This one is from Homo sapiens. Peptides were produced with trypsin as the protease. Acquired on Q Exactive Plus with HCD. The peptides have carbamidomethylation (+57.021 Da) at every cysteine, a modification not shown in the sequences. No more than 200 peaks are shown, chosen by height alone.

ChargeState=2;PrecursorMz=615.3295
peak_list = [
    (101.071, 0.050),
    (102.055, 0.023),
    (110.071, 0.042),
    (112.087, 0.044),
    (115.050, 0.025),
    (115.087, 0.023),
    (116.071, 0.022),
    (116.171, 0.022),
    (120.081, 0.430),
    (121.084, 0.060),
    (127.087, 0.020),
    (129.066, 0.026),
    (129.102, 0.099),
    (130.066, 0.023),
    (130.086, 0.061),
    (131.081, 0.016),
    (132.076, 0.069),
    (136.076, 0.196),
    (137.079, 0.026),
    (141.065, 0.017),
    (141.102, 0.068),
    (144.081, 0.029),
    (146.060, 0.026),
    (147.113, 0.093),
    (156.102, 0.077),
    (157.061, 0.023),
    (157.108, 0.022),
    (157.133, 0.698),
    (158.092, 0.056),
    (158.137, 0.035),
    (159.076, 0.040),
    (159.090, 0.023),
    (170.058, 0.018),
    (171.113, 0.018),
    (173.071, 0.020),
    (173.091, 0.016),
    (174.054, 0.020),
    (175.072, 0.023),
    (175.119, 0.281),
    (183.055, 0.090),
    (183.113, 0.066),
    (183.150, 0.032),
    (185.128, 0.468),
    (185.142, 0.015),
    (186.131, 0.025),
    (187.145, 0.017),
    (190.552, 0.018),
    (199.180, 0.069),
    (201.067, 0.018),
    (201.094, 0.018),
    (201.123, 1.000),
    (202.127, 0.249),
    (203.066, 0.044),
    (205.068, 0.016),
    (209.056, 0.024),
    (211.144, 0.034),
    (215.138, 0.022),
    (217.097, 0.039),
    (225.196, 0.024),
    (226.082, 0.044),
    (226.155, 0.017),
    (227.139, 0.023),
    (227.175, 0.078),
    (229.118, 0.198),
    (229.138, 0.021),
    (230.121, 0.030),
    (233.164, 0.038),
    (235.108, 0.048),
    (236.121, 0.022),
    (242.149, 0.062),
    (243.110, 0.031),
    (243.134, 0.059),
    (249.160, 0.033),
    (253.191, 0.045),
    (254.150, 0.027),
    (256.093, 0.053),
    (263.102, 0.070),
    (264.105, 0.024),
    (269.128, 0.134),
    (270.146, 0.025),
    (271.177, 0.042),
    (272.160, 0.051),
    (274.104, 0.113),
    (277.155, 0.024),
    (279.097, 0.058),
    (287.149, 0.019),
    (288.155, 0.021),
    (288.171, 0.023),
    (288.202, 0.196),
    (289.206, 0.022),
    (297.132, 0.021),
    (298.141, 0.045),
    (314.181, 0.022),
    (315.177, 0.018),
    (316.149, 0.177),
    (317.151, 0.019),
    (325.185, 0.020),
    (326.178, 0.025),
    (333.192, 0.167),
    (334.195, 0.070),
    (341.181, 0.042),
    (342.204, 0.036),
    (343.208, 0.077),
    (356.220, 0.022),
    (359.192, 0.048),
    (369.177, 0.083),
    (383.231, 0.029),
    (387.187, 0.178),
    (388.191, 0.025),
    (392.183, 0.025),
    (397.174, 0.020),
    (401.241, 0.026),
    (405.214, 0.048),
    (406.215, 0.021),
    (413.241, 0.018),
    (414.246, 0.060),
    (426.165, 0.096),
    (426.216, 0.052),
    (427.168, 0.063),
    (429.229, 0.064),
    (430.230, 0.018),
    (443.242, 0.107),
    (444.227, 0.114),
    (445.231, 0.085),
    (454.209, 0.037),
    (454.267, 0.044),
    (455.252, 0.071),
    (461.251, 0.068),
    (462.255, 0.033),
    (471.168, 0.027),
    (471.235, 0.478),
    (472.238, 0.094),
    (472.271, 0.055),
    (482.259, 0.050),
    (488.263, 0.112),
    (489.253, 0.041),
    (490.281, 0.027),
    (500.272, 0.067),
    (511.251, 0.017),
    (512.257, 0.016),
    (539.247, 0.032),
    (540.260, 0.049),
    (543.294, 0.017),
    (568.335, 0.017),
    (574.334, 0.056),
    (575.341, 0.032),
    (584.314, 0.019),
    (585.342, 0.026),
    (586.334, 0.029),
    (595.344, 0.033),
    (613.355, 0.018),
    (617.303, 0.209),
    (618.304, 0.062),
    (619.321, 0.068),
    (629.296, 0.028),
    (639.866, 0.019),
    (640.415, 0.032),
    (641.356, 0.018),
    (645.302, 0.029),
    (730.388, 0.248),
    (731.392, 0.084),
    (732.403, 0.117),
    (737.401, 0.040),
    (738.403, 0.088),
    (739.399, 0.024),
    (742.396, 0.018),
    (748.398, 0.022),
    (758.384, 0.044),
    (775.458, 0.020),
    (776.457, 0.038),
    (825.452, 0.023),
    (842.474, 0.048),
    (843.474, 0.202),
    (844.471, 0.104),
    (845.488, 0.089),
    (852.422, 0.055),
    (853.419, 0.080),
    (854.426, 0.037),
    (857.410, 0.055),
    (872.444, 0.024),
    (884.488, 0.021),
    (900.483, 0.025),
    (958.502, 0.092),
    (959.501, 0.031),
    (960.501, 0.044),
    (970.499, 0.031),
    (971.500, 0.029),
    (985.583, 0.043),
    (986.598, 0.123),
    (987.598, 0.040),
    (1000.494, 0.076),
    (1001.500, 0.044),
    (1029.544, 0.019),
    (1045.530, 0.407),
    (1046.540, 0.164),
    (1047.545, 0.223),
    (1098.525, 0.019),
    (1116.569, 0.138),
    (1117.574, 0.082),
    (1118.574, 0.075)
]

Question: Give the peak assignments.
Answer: y_1 = 175.119, y_2 = 288.202, y_7 = 730.388, y_8 = 843.474, y_9 = 958.502, y_10 = 1045.530, b_2 = 185.128, b_3 = 272.160, b_4 = 387.187, b_5 = 500.272, y_1-H2O = 157.108, y_1-NH3 = 158.092, y_2-NH3 = 271.177, y_6-H2O = 584.314, y_8-H2O = 825.452, y_9-NH3 2+ = 471.235, b_3-H2O = 254.150, b_4-H2O = 369.177, b_5-H2O = 482.259, a_2 = 157.133, a_4 = 359.192, int. LSD-H2O = 298.141, int. LSD = 316.149, immonium Q = 101.071, immonium E = 102.055, immonium R-NH3 = 112.087, a_2 iso1 = 158.137, b_2 iso1 = 186.131, y_2 iso1 = 289.206, int. LSD iso1 = 317.151, b_4 iso1 = 388.191, y_7 iso1 = 731.392, y_8 iso1 = 844.471, y_9 iso1 = 959.501, y_10 iso1 = 1046.540

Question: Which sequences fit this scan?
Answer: ALSDLQAGEGLR
Match confidence: 98%

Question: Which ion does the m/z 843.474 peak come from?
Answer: m/z 843.474 corresponds to y_8, i.e. the last 8 residues (LQAGEGLR), charge 1+.

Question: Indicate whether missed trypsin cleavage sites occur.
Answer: No, none.

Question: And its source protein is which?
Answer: Delphilin (GRID2IP, A4D2P6), residues 1190 to 1201.

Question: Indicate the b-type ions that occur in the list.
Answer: b2, b3, b4 and b5.